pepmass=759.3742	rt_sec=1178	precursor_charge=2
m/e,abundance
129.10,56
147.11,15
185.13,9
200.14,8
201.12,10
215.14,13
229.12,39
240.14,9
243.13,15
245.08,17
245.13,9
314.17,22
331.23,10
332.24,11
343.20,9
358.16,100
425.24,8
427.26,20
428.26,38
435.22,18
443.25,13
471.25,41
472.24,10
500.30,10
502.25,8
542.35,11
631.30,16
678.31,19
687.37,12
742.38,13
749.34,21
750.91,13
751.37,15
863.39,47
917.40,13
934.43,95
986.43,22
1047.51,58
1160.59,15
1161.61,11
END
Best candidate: IDELLANANESNSK
P(correct): 90%
Molecular formula: C62H104N18O26
Calculated mass: 1516.7369 Da
Mass error: -2.0 ppm
Intensity explained: 71%
Protein match: acetate--CoA ligase (ADP-forming) (acd, Q6M0L7)
Residues: 482-495
Taxon: Methanococcus maripaludis
Order taken from the database: I1-D2, N9-E10, S11-S13
Ion assignments: 147.11 -> y1, 435.22 -> y4, 678.31 -> y6, 749.34 -> y7, 863.39 -> y8, 934.43 -> y9, 1047.51 -> y10, 1160.59 -> y11, 229.12 -> b2, 358.16 -> b3, 471.25 -> b4, 129.10 -> y1-H2O, 917.40 -> y9-NH3, 201.12 -> a2, 443.25 -> a4, 185.13 -> int(LA), 215.14 -> int(EL-CO), 243.13 -> int(EL), 245.08 -> int(DE), 427.26 -> int(ELLA)

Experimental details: Species in the dataset: Nitratidesulfovibrio vulgaris str. Hildenborough and Methanococcus maripaludis S2. The sample: treatment: monoculture; material: whole cells; medium: CCMA medium, anaerobic, 37 °C; time: stationary phase. The protease here was trypsin. Acquisition details: instrument Orbitrap Exploris 480, fragmentation HCD.